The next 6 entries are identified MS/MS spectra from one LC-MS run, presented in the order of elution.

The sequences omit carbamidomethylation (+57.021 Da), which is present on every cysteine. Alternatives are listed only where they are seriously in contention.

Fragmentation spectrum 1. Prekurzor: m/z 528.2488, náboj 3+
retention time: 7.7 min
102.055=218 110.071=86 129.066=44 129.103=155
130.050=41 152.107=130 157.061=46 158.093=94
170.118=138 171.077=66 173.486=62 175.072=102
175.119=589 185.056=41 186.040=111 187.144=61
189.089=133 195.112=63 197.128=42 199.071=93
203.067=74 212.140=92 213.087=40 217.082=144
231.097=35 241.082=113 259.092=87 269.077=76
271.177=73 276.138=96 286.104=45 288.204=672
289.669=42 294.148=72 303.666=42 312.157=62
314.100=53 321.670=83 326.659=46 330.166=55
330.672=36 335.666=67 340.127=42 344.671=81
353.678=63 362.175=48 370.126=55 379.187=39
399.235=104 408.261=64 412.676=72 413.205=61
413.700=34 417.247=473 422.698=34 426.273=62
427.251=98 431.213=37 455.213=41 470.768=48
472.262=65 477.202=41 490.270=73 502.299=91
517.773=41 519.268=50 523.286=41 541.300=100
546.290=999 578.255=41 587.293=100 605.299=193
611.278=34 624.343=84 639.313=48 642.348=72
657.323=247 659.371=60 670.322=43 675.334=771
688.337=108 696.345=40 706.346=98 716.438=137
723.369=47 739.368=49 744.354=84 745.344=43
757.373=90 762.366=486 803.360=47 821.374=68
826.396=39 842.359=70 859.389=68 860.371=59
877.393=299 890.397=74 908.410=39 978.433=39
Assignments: Imm-E (102.055), y1-NH3 (158.093), int. DS-CO (175.072), y1 (175.119), int. DS-H2O (185.056), int. DT-CO (189.089), int. DT-H2O (199.071), int. DS (203.067), b2-CH4SO (212.140), int. DT (217.082), int. EE-CO (231.097), int. EE-H2O (241.082), int. EE (259.092), y2-NH3 (271.177), b2 (276.138), y2 (288.204), b4-H2O^2+ (294.148), int. K(hib)D (330.166), b5-H2O^2+ (344.671), b5^2+ (353.678), int. M(ox)K(hib) (362.175), y3-H2O (399.235), int. K(hib)DT-H2O (413.205), y3 (417.247), b3-CH4SO (426.273), int. K(hib)DT (431.213), b3-H2O (472.262), int. M(ox)K(hib)D (477.202), b3 (490.270), b4-CH4SO (541.300), y4 (546.290), int. M(ox)K(hib)DT (578.255), b4-H2O (587.293), b4 (605.299), b5-CH4SO (642.348), y5-H2O (657.323), y5 (675.334), b5-H2O (688.337), b5 (706.346), y6-H2O (744.354), y6-NH3 (745.344), b6-CH4SO (757.373), y6 (762.366), b6-H2O (803.360), b6 (821.374), y7-H2O (859.389), y7-NH3 (860.371), y7 (877.393), b7-H2O (890.397), b7 (908.410), y8 (978.433)
Shortlist: {"KM(ox)K(hib)DTDSEEEIR": "85%"}
Formula: C63H107N17O28S

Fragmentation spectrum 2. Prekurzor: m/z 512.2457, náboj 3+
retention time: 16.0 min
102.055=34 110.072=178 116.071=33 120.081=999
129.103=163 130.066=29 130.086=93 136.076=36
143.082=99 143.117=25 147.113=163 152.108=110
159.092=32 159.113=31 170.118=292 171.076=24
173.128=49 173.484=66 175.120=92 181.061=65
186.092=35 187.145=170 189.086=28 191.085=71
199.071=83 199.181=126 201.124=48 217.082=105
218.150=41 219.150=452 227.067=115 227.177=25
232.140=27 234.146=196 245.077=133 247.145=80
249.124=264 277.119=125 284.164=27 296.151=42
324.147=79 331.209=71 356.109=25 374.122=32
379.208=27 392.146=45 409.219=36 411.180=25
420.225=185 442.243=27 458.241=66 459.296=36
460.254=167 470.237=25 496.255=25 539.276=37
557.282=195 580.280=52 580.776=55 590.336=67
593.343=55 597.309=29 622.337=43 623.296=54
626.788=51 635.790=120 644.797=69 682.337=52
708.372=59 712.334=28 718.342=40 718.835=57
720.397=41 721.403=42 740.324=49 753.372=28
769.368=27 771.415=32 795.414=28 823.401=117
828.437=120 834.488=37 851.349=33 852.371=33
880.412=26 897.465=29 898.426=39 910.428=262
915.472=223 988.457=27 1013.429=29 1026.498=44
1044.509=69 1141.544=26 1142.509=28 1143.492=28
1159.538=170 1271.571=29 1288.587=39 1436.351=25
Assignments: Imm-E (102.055), Imm-H (110.072), Imm-F (120.081), y1-H2O (129.103), y1-NH3 (130.086), y1 (147.113), Imm-W (159.092), int. ES-CO (189.086), int. ES-H2O (199.071), int. ES (217.082), a2 (219.150), int. ED-H2O (227.067), y2 (234.146), int. ED (245.077), b2 (247.145), int. FE-CO (249.124), int. FE (277.119), int. HW-CO (296.151), int. HW (324.147), int. EDE-H2O (356.109), int. EDE (374.122), int. FED (392.146), int. GK(hib)H (409.219), int. HWS (411.180), y3 (420.225), y7^2+ (458.241), int. SGK(hib)H (496.255), y4-H2O (539.276), y4 (557.282), y9^2+ (580.280), y9^2+ isotope (580.776), y10-H2O^2+ (635.790), y10^2+ (644.797), y11^2+ (718.342), y5 (771.415), y6 (828.437), y7-H2O (897.465), y7 (915.472), y8-H2O (1026.498), y8 (1044.509), y9-H2O (1141.544), y9-NH3 (1142.509), y9 (1159.538), y10-NH3 (1271.571), y10 (1288.587)
Shortlist: {"VFEDESGK(hib)HWSK": "90%"}
Formula: C69H99N17O23

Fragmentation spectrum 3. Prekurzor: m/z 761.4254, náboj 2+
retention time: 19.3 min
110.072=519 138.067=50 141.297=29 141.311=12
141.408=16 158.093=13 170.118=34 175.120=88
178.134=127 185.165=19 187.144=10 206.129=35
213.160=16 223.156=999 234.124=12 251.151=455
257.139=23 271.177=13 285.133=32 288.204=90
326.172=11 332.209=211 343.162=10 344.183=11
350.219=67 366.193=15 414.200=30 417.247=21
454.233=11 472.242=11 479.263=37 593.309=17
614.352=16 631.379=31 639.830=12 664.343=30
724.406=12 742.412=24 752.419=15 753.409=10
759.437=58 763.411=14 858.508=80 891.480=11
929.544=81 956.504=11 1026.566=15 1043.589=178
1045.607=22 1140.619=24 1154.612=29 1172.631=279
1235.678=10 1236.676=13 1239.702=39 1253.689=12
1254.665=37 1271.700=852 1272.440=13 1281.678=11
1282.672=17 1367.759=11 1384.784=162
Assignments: Imm-H (110.072), y1-NH3 (158.093), y1 (175.120), int. IV-CO (185.165), int. IV (213.160), a2 (223.156), b2 (251.151), y2-NH3 (271.177), y2 (288.204), int. K(hib)E-H2O (326.172), b3-H2O (332.209), int. VEN (343.162), int. K(hib)E (344.183), b3 (350.219), int. VENA (414.200), y3 (417.247), int. QK(hib)E-H2O (454.233), int. QK(hib)E (472.242), b4 (479.263), b5 (593.309), y4-NH3 (614.352), y4 (631.379), b6 (664.343), y5-NH3 (742.412), prec-H2O^2+ (752.419), y5 (759.437), b7 (763.411), y6 (858.508), b8 (891.480), y7 (929.544), y8-NH3 (1026.566), y8 (1043.589), y9-H2O (1154.612), y9 (1172.631), y10-H2O (1253.689), y10-NH3 (1254.665), y10 (1271.700), y11-NH3 (1367.759), y11 (1384.784)
Shortlist: {"HIVENAVQK(hib)ELR": "90%"}
Formula: C66H112N20O21

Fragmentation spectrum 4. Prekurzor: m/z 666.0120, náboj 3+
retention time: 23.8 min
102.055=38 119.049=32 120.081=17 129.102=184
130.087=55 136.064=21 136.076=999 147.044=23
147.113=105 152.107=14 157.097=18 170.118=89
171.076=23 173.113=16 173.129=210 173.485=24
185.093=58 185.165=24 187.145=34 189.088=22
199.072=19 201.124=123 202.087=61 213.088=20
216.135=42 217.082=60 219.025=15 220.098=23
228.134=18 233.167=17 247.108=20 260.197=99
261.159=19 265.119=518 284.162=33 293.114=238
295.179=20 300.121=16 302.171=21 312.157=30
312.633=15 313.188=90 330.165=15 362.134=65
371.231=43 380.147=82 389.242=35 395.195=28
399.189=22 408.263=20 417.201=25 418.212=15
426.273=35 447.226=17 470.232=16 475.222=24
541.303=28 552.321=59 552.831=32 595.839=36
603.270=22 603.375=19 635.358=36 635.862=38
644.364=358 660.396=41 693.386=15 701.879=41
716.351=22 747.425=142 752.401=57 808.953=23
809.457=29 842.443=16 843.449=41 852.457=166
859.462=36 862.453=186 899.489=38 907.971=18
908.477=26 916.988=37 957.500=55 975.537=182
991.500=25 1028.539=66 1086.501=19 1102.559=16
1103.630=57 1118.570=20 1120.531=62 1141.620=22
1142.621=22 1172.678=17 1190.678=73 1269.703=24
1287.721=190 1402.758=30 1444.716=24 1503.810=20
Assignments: Imm-E (102.055), y1-H2O (129.102), y1-NH3 (130.087), Imm-Y (136.076), y1 (147.113), int. PS-CO (157.097), int. SL-CO (173.129), int. PS (185.093), int. ES-CO (189.088), int. ES-H2O (199.072), int. SL (201.124), int. DP (213.088), int. SK (216.135), int. ES (217.082), y2 (260.197), a2 (265.119), int. SLT-H2O (284.162), b2 (293.114), int. PSK-H2O (295.179), int. DPS (300.121), int. SLT (302.171), int. ESL-H2O (312.157), int. PSK (313.188), int. ESL (330.165), b3-H2O (362.134), y3-H2O (371.231), b3 (380.147), y3 (389.242), int. SLTD (417.201), int. PSKL (426.273), b4-H2O (475.222), int. PSKLD (541.303), y9^2+ (552.321), y10^2+ (595.839), y4 (603.375), y11-H2O^2+ (635.358), y11-H2O^2+ isotope (635.862), y11^2+ (644.364), y5 (660.396), y12^2+ (701.879), y6 (747.425), y13^2+ (752.401), y14^2+ (808.953), y14^2+ isotope (809.457), y15-H2O^2+ (843.449), y15^2+ (852.457), y7 (862.453), y16-H2O^2+ (907.971), y16-NH3^2+ (908.477), y16^2+ (916.988), y8 (975.537), y9 (1103.630), y10 (1190.678), y11-H2O (1269.703), y11 (1287.721), y12 (1402.758), y13 (1503.810)
Shortlist: {"YESLTDPSKLDSGK(hib)ELK": "90%"}
Formula: C87H142N20O33

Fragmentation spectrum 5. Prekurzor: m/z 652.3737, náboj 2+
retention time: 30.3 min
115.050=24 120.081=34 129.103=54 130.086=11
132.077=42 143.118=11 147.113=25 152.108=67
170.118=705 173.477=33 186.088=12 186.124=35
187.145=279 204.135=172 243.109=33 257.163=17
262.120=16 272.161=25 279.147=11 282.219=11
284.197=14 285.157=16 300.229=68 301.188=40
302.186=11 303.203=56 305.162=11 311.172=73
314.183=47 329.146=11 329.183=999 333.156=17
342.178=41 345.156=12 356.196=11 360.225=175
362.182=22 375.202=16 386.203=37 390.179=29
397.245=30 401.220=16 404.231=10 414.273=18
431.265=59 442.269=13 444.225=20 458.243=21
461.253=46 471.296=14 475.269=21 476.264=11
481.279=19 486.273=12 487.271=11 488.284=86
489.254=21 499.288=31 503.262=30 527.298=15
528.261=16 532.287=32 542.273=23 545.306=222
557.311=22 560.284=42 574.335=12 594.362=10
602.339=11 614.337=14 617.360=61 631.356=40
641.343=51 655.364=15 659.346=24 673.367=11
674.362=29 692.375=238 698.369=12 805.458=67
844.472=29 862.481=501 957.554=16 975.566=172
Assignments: b2 (115.050), Imm-F (120.081), y1-H2O (129.103), y1-NH3 (130.086), y1 (147.113), int. GGA (186.088), y2-H2O (186.124), y2 (204.135), int. GGAG (243.109), int. FGG (262.120), int. GK(hib) (272.161), int. IGL (284.197), int. GAGV (285.157), a3 (301.188), y3 (303.203), b3-H2O (311.172), b3 (329.183), int. FGGA (333.156), y4 (360.225), int. GLFG (375.202), a4 (414.273), y5 (431.265), b4 (442.269), a5 (471.296), b5-H2O (481.279), y6 (488.284), b5 (499.288), y7 (545.306), b6-H2O (594.362), y8 (692.375), y9 (805.458), y10 (862.481), y11 (975.566)
Shortlist: {"GGK(hib)IGLFGGAGVGK": "90%"}
Formula: C59H98N16O17

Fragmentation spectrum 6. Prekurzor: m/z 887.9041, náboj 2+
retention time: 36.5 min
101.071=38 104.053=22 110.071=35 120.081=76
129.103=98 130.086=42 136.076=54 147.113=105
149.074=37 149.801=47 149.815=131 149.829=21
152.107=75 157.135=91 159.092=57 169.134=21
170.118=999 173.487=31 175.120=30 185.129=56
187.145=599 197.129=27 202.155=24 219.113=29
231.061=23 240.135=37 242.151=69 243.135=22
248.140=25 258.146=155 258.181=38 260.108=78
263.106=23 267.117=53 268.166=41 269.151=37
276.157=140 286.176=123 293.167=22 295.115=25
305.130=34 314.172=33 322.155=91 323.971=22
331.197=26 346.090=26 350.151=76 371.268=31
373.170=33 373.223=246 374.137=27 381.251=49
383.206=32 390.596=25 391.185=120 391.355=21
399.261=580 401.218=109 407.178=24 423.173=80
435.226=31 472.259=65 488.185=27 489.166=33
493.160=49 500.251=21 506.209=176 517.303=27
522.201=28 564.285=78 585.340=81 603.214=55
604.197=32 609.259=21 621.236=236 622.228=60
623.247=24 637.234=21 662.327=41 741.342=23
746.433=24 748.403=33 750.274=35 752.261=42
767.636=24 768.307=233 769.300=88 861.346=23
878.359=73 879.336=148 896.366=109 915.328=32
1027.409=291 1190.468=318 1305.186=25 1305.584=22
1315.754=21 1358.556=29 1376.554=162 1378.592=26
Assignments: Imm-Q (101.071), Imm-M (104.053), Imm-F (120.081), y1-H2O (129.103), y1-NH3 (130.086), Imm-Y (136.076), y1 (147.113), a2 (157.135), Imm-W (159.092), b2 (185.129), int. DD (231.061), y2-H2O (258.146), int. AK(hib)-CO (258.181), int. MQ (260.108), y2 (276.157), int. AK(hib) (286.176), int. WY-CO (322.155), int. DDD (346.090), int. WY (350.151), a3 (371.268), y3-H2O (373.170), int. K(hib)W-CO (373.223), b3-H2O (381.251), y3 (391.185), b3 (399.261), int. K(hib)W (401.218), int. MQF (407.178), int. YMQ (423.173), int. AK(hib)W (472.259), int. FDDD (493.160), y4 (506.209), int. MQFD (522.201), int. K(hib)WY (564.285), b4 (585.340), y5 (621.236), b5 (748.403), y6 (768.307), y7-H2O (878.359), y7-NH3 (879.336), y7 (896.366), y8 (1027.409), y9 (1190.468), y10 (1376.554)
Shortlist: {"LAK(hib)WYMQFDDDEK": "90%"}
Formula: C81H115N17O26S

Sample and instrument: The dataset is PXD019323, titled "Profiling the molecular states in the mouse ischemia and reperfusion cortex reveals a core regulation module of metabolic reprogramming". Organism: Mus musculus. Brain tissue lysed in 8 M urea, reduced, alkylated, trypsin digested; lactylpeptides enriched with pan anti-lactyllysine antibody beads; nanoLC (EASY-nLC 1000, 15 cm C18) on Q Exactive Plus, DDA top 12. Digestion was done with trypsin. The instrument in this experiment was Q Exactive Plus; ions were fragmented by HCD.